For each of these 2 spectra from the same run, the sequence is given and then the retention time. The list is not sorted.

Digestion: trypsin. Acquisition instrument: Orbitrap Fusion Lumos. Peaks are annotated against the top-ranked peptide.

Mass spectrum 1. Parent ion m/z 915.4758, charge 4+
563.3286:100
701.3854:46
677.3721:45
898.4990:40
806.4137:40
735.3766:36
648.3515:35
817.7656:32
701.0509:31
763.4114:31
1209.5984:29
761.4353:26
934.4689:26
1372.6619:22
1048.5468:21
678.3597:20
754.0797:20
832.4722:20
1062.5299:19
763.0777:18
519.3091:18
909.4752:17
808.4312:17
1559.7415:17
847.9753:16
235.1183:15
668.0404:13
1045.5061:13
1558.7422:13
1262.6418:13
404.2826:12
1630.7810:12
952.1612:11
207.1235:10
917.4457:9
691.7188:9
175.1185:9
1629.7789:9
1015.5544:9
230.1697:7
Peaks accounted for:
| m/z | ion |
|---|---|
| 175.1185 | y1 |
| 563.3286 | y5 |
| 678.3597 | y6 |
| 735.3766 | y7 |
| 806.4137 | y8 |
| 934.4689 | y9 |
| 1062.5299 | y10 |
| 1209.5984 | y11 |
| 1372.6619 | y12 |
| 1558.7422 | y13 |
| 1629.7789 | y14 |
| 404.2826 | b1 |
| 519.3091 | b2 |
| 648.3515 | b3 |
| 761.4353 | b4 |
| 832.4722 | b5 |
| 1048.5468 | b7 |
| 1262.6418 | b9 |
| 847.9753 | b10^2+ |
| 898.4990 | b11^2+ |
| 1015.5544 | b13^2+ |
| 677.3721 | b13^3+ |
| 701.0509 | b14^3+ |
| 763.0777 | b15^3+ |
| 917.4457 | y9-NH3 |
| 1045.5061 | y10-NH3 |
| 207.1235 | PH-CO internal |
| 235.1183 | PH internal |
| 701.3854 | b14^3+ isotope |
| 763.4114 | b15^3+ isotope |
| 1559.7415 | y13 isotope |
| 1630.7810 | y14 isotope |
Ranked matches:
1. [TMTpro]-VDEIATDVDK[TMTpro]TPHAWYFQQAGN[Deamidated]GIFAR	0.99
RT: 82.5 min

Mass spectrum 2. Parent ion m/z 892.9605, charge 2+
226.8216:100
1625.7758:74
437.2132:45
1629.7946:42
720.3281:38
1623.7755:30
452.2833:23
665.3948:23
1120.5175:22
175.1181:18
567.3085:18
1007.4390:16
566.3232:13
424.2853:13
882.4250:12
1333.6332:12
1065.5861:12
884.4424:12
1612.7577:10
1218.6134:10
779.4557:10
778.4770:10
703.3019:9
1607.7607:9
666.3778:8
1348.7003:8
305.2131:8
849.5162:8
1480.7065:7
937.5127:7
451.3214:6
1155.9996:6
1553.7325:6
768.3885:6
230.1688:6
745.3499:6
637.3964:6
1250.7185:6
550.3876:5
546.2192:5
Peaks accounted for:
| m/z | ion |
|---|---|
| 175.1181 | y1 |
| 437.2132 | y3 |
| 720.3281 | y6 |
| 1007.4390 | y9 |
| 1120.5175 | y10 |
| 1333.6332 | y12 |
| 452.2833 | b1 |
| 566.3232 | b2 |
| 665.3948 | b3 |
| 778.4770 | b4 |
| 849.5162 | b5 |
| 1065.5861 | b7 |
| 1348.7003 | b10 |
| 703.3019 | y6-NH3 |
| 424.2853 | a1 |
| 637.3964 | a3 |
| 884.4424 | precursor-NH3^2+ |
| 546.2192 | PADFD internal |
| 305.2131 | whole tag |
Ranked matches:
1. [TMTpro]-FNVLASQ[Deamidated]PADFDR	0.95
RT: 76.8 min